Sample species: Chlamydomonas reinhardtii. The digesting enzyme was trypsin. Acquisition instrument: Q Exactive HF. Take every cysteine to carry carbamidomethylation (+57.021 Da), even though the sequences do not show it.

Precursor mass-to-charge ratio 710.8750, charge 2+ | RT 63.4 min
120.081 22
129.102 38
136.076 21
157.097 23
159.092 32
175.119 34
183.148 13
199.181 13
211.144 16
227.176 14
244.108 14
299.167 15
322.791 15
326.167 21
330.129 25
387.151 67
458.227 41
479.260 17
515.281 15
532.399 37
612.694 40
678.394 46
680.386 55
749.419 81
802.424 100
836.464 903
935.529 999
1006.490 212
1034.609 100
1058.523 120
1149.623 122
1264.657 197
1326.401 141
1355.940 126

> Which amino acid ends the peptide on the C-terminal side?
Arginine, i.e. R.

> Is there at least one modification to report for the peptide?
No.

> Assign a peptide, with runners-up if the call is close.
GVDDVVSAVQYLR
Probability correct: 99%

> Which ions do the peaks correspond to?
175.119 (y1); 678.394 (y5); 836.464 (y7); 935.529 (y8); 1034.609 (y9); 1149.623 (y10); 1264.657 (y11); 157.097 (b2); 387.151 (b4); 129.102 (a2); 330.129 (int. VDD); 136.076 (Y immonium)